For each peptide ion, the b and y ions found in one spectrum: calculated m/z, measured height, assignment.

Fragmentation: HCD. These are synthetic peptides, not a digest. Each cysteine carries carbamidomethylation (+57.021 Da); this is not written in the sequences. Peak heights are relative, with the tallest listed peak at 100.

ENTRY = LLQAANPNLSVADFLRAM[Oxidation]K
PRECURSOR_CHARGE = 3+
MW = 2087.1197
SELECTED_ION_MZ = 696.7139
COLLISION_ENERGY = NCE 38
967.50; 100% y8
1153.60; 81% y10
781.44; 58% y6
227.18; 54% b2
896.47; 48% y7
1066.57; 48% y9
739.40; 44% y13++
355.23; 38% b3
147.11; 27% y1
634.37; 21% y5
1266.69; 21% y11
1477.78; 21% y13
521.29; 14% y4
1380.73; 12% y12
426.27; 11% b4
611.35; 11% b6
294.15; 10% y2
365.19; 10% y3
484.26; 10% y8++
577.31; 10% y10++
708.40; 10% b7
497.31; 8% b5
796.42; 8% y14++
533.79; 7% y9++
633.85; 6% y11++
690.87; 5% y12++
831.94; 5% y15++
867.45; 5% y16++
391.22; 4% y6++
448.74; 4% y7++
822.45; 4% b8

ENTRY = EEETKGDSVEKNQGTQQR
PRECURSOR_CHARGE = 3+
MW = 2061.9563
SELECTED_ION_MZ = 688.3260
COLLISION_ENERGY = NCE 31
589.31; 100% y5
717.36; 79% y6
480.25; 33% y8++
902.94; 26% y16++
544.78; 23% y9++
532.28; 18% y4
1104.47; 18% b10
959.50; 17% y8
431.24; 16% y3
1088.54; 16% y9
259.09; 15% b2
303.18; 14% y2
787.90; 14% y14++
175.12; 7% y1

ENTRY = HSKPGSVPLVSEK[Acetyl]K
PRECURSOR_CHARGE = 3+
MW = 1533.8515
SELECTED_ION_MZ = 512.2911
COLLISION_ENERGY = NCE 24
421.75; 100% y7++
842.50; 48% y7
693.37; 35% b7
347.19; 30% b7++
632.36; 23% y5
533.29; 16% y4
452.26; 12% b9++
745.45; 10% y6
501.79; 9% b10++
317.22; 7% y2
395.71; 6% b8++
699.40; 6% y13++
609.83; 4% b12++
694.88; 3% b13++
147.11; 2% y1
353.19; 2% b3
446.26; 2% y3
471.29; 2% y8++
507.27; 2% b5
594.30; 2% b6
225.10; 1% b2
545.31; 1% b11++
591.84; 1% y11++
655.89; 1% y12++

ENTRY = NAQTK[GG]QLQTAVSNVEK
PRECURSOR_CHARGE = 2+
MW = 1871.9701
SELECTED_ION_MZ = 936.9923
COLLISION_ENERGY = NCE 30
576.30; 100% y5
1088.59; 72% y10
975.51; 71% y9
1216.65; 67% y11
847.45; 65% y8
675.37; 41% y6
879.97; 40% y15++
314.15; 39% b3
746.40; 39% y7
276.16; 30% y2
1559.84; 28% y13
489.27; 23% y4
1458.79; 22% y12
415.19; 21% b4
780.42; 17% y13++
375.22; 16% y3
657.33; 16% b5
785.39; 16% b6
147.11; 15% y1
186.09; 15% b2
898.47; 15% b7
729.90; 14% y12++
1198.62; 14% b10
844.45; 11% y14++
1026.53; 9% b8
1297.69; 8% b11
1127.58; 4% b9
599.81; 3% b10++
1597.83; 3% b14
564.29; 2% b9++

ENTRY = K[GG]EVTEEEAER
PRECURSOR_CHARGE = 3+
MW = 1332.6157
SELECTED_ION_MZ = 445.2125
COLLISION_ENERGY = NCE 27
504.24; 100% y4
375.20; 97% y3
633.28; 78% y5
701.35; 55% b5
471.26; 51% b3
372.19; 31% b2
304.16; 30% y2
572.30; 29% b4
175.12; 28% y1
830.39; 28% b6
762.33; 25% y6
863.37; 14% y7
286.66; 4% b4++
188.10; 3% y3++
317.15; 3% y5++
432.19; 3% y7++
959.43; 3% b7